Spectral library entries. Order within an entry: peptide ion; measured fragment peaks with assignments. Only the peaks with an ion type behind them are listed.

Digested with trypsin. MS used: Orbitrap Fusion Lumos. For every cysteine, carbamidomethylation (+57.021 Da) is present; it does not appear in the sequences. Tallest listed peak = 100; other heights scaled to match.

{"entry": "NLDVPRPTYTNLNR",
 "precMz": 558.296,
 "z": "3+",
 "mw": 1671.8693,
 "peaks": {"175.119": [3, "y(1)"],"200.139": [19, "a(2)"],"211.108": [2, "b(2)-NH3"],"228.134": [5, "b(2)"],"254.161": [3, "int PR"],"272.135": [1, "y(2)-NH3"],"343.162": [3, "b(3)"],"468.255": [1, "int DVPR"],"516.289": [2, "y(4)"],"714.376": [2, "y(12)-H2O++"],"881.446": [1, "y(7)"],"978.498": [21, "y(8)"],"1116.581": [2, "y(9)-H2O"],"1134.602": [2, "y(9)"],"1214.623": [11, "y(10)-NH3"],"1231.655": [64, "y(10)"],"1271.640": [2, "b(11)"],"1313.704": [4, "y(11)-NH3"],"1330.725": [66, "y(11)"],"1384.730": [2, "b(12)"],"1428.730": [9, "y(12)-NH3"],"1445.750": [100, "y(12)"]}}
Confidence in the match: very high, 99%

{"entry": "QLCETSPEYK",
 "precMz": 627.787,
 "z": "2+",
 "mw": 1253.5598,
 "peaks": {"129.102": [52, "y(1)-H2O"],"130.086": [26, "y(1)-NH3"],"133.043": [43, "immonium C(cam)"],"136.075": [46, "immonium Y"],"147.113": [53, "y(1)"],"214.155": [47, "a(2)"],"224.139": [18, "b(2)-H2O"],"225.123": [10, "b(2)-NH3"],"227.102": [23, "int PE"],"242.150": [10, "b(2)"],"290.080": [24, "int CE"],"292.166": [9, "y(2)-H2O"],"310.176": [79, "y(2)"],"314.137": [11, "int SPE"],"384.168": [9, "b(3)-H2O"],"385.153": [26, "b(3)-NH3"],"390.165": [10, "int PEY"],"421.208": [9, "y(3)-H2O"],"536.270": [100, "y(4)"],"623.304": [37, "y(5)"],"701.291": [16, "b(6)-H2O"],"724.349": [52, "y(6)"],"835.378": [20, "y(7)-H2O"],"853.389": [40, "y(7)"],"927.387": [38, "b(8)-H2O"],"995.417": [13, "y(8)-H2O"],"1013.423": [62, "y(8)"]}}
Confidence in the match: very high, 99%

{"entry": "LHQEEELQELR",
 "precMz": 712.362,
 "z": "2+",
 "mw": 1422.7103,
 "peaks": {"158.092": [2, "y(1)-NH3"],"175.119": [11, "y(1)"],"223.155": [16, "a(2)"],"233.140": [2, "b(2)-H2O"],"240.098": [1, "int QE-H2O"],"251.150": [53, "b(2)"],"258.109": [3, "int QE"],"266.125": [6, "int HQ"],"271.177": [3, "y(2)-NH3"],"288.203": [13, "y(2)"],"361.200": [2, "b(3)-H2O"],"371.193": [2, "int ELQ"],"379.209": [11, "b(3)"],"417.246": [3, "y(3)"],"508.253": [2, "b(4)"],"516.196": [2, "int QEEE"],"528.279": [2, "y(4)-NH3"],"545.305": [5, "y(4)"],"637.293": [1, "b(5)"],"658.389": [13, "y(5)"],"766.338": [4, "b(6)"],"787.430": [13, "y(6)"],"898.463": [4, "y(7)-H2O"],"916.473": [24, "y(7)"],"1027.505": [8, "y(8)-H2O"],"1045.514": [55, "y(8)"],"1155.564": [29, "y(9)-H2O"],"1156.552": [38, "y(9)-NH3"],"1173.574": [100, "y(9)"],"1292.625": [4, "y(10)-H2O"],"1310.634": [34, "y(10)"]}}
Confidence in the match: very high, 99%

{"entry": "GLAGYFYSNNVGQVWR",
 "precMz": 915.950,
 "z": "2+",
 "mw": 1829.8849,
 "peaks": {"171.113": [17, "b(2)"],"175.119": [27, "y(1)"],"460.266": [8, "y(3)"],"645.345": [37, "y(5)"],"858.455": [17, "y(7)"],"972.496": [22, "y(8)"],"1042.508": [8, "y(9)-NH3"],"1059.519": [50, "y(9)"],"1205.565": [12, "y(10)-NH3"],"1222.583": [100, "y(10)"],"1369.658": [77, "y(11)"],"1589.750": [8, "y(13)"]}}
Confidence in the match: very high, 99%

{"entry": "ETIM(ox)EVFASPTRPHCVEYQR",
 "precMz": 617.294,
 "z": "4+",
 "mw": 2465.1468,
 "peaks": {"120.081": [18, "immonium F"],"133.043": [17, "immonium C(cam)"],"136.076": [100, "immonium Y"],"158.092": [7, "y(1)-NH3"],"175.119": [57, "y(1)"],"213.087": [7, "b(2)-H2O"],"326.172": [6, "b(3)-H2O"],"466.242": [7, "y(3)"],"595.283": [7, "y(4)"],"1088.500": [11, "y(8)"],"1345.644": [7, "y(10)"],"1425.673": [10, "y(11)-NH3"],"1442.702": [63, "y(11)"],"1512.713": [7, "y(12)-NH3"],"1529.726": [34, "y(12)"],"1600.761": [53, "y(13)"],"1747.841": [60, "y(14)"],"1846.895": [16, "y(15)"],"1975.955": [8, "y(16)"]}}
Confidence in the match: high, 95%